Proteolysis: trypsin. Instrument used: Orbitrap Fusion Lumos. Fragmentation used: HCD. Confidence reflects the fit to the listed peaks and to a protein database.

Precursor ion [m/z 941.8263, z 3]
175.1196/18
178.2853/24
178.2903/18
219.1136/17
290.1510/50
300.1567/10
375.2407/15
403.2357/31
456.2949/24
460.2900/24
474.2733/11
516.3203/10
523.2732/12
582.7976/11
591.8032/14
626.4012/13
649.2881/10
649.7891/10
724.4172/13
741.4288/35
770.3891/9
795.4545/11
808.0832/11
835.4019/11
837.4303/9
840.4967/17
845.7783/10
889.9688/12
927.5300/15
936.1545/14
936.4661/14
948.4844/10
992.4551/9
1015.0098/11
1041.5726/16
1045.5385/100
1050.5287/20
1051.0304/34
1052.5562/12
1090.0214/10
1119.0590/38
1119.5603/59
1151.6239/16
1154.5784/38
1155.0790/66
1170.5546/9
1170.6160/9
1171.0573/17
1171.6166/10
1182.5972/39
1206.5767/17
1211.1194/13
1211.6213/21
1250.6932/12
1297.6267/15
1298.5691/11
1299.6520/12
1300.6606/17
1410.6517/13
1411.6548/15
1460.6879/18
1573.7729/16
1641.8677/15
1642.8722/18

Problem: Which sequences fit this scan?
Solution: FAALIAHAQEVVLYDHPLEMDLTAR
Match probability: 99%

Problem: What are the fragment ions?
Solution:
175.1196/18 [y1]
178.2853/24 [?]
178.2903/18 [?]
219.1136/17 [b2]
290.1510/50 [b3]
300.1567/10 [?]
375.2407/15 [a4]
403.2357/31 [b4]
456.2949/24 [?]
460.2900/24 [y4]
474.2733/11 [?]
516.3203/10 [b5]
523.2732/12 [y9++]
582.7976/11 [y10-H2O++]
591.8032/14 [y10++]
626.4012/13 [?]
649.2881/10 [?]
649.7891/10 [?]
724.4172/13 [b7]
741.4288/35 [?]
770.3891/9 [?]
795.4545/11 [b8]
808.0832/11 [?]
835.4019/11 [y7]
837.4303/9 [?]
840.4967/17 [?]
845.7783/10 [?]
889.9688/12 [b16++]
927.5300/15 [?]
936.1545/14 [precursor-NH3+++]
936.4661/14 [?]
948.4844/10 [y8]
992.4551/9 [?]
1015.0098/11 [y17++]
1041.5726/16 [?]
1045.5385/100 [y9]
1050.5287/20 [y18++]
1051.0304/34 [y18++ iso1]
1052.5562/12 [b10]
1090.0214/10 [?]
1119.0590/38 [y19++]
1119.5603/59 [y19++ iso1]
1151.6239/16 [b11]
1154.5784/38 [y20++]
1155.0790/66 [y20++ iso1]
1170.5546/9 [?]
1170.6160/9 [?]
1171.0573/17 [?]
1171.6166/10 [?]
1182.5972/39 [y10]
1206.5767/17 [?]
1211.1194/13 [y21++]
1211.6213/21 [y21++ iso1]
1250.6932/12 [b12]
1297.6267/15 [y11]
1298.5691/11 [?]
1299.6520/12 [?]
1300.6606/17 [?]
1410.6517/13 [?]
1411.6548/15 [?]
1460.6879/18 [y12]
1573.7729/16 [y13]
1641.8677/15 [b15]
1642.8722/18 [b15 iso1]

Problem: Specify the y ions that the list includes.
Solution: y1, y4, y7, y8, y9, y10, y11, y12, y13, y17, y18, y19, y20 and y21.

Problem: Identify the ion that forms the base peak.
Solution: The ion observed at m/z 1045.5385 is y9. It represents the last 9 residues (PLEMDLTAR), charge 1+.

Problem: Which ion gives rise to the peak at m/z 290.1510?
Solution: The peak at m/z 290.1510 comes from b3, that is, the first 3 residues (FAA), charge 1+.